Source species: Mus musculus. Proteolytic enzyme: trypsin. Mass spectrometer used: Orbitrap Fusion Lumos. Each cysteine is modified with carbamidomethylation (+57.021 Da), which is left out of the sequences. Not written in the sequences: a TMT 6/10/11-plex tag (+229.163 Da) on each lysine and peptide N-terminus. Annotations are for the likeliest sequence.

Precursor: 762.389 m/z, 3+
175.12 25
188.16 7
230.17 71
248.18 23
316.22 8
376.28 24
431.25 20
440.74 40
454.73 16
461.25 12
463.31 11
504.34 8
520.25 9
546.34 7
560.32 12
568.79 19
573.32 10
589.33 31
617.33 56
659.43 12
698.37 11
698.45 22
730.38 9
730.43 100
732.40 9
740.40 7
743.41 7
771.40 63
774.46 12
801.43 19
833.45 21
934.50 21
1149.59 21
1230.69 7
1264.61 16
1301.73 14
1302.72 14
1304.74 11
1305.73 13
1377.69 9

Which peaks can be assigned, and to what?
  175.12 y1 +R
  461.25 y5
  560.32 y6 +V
  732.40 y8 +TA
  833.45 y9 +T
  934.50 y10 +T
  1149.59 y12 +SQ
  1264.61 y13 +D
  1377.69 y14 +L
  431.25 b2 +SN
  617.33 b3 +W
  771.40 b5 +PG
  454.73 b6^2 +H
  568.79 b8^2 +LD
  589.33 a3
  743.41 a5
  520.25 int(PGHLD)
  230.17 whole tag

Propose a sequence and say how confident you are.
SNWPGHLDSQTTTAVGSAAR (confident)

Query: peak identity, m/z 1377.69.
m/z 1377.69, ion y14, the last 14 residues (LDSQTTTAVGSAAR), charge 1+.

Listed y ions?
y1, y5, y6, y8, y9, y10, y12, y13 and y14.

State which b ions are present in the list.
b2, b3, b5, b6 and b8.